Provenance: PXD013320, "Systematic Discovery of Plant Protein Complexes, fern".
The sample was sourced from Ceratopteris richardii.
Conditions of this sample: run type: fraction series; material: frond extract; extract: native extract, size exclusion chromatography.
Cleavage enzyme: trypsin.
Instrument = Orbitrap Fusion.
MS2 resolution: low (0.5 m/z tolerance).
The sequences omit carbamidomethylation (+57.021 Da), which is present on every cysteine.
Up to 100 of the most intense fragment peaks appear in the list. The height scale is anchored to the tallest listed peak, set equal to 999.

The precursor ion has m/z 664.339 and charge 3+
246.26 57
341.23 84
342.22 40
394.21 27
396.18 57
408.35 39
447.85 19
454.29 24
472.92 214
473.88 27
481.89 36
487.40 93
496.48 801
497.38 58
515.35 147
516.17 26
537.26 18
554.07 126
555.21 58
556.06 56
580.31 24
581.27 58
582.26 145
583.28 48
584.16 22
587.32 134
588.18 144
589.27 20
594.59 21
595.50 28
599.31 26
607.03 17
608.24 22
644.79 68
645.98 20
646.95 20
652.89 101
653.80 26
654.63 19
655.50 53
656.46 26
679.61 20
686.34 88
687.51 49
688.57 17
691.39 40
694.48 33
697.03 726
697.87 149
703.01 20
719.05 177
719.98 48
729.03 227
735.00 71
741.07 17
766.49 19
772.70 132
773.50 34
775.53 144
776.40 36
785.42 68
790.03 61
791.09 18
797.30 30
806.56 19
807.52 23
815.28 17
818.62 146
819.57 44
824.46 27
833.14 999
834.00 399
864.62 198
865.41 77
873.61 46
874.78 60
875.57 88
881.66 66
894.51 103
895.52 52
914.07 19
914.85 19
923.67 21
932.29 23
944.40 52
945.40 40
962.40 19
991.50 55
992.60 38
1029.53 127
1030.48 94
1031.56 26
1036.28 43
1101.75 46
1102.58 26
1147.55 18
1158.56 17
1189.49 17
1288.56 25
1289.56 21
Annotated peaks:
y2: 246.26
b4-NH3: 396.18
b8-H2O 2+: 472.92
b8 2+: 481.89
y9 2+: 515.35
b5-H2O: 581.27
b5-NH3: 582.26
b5-NH3 iso1: 583.28
y5: 587.32
b5: 599.31
y6: 686.34
y6 iso1: 687.51
y12 2+: 697.03
y7: 785.42
y13 2+: 790.03
y14 2+: 818.62
b7: 833.14
b7 iso1: 834.00
b15-H2O 2+: 864.62
b15 2+: 873.61
b8: 962.40
y9: 1029.53
y9 iso1: 1030.48
y10: 1158.56
Putative peptide: QNLGWPHEPFVVPEDVK
Confidence: very high
Alternatives: none in contention
Modified residues: none | Elemental formula: C93H135N23O26 | Theoretical neutral mass: 1989.9949 Da | Bond coverage: 9 of 16 | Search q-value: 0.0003 | Source protein: transketolase (KP509_24G032100, A0A8T2RVS4) | Organism: Ceratopteris richardii | Residues the ladder does not order: Q1-L3, P6-H7, P9-F10, P13-D15, V16-K17